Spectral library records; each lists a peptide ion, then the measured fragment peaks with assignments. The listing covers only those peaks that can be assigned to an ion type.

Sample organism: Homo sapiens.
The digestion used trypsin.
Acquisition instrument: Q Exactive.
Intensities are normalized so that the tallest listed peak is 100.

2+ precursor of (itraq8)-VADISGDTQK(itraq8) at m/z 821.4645
305.208 35 cleaved tag
376.284 21 a1
404.278 95 b1
451.315 44 y1
475.316 23 b2
590.342 100 b3
680.422 25 y3
703.428 15 b4
790.455 10 b5
852.469 10 y5
939.501 10 y6
962.508 17 b7
1052.579 9 y7
1238.653 14 y9
Certainty: confident, 99%

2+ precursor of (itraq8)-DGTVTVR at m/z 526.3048
112.087 13 immonium R-NH3
158.092 19 y1-NH3
175.119 84 y1
305.210 18 cleaved tag
420.237 46 b1
560.289 11 b3-H2O
578.304 30 b3
632.373 100 y6
677.379 22 b4
760.413 21 b5-H2O
778.418 13 b5
Certainty: fairly confident, 95%

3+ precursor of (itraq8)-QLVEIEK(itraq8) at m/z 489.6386
102.055 14 immonium E
305.209 14 cleaved tag
405.273 7 a1
433.267 100 b1
451.315 38 y1
518.358 14 a2
546.352 65 b2
562.347 12 y2-H2O
580.358 24 y2
645.419 20 b3
693.443 10 y3
774.461 27 b4
822.482 6 y4
Certainty: confident, 98%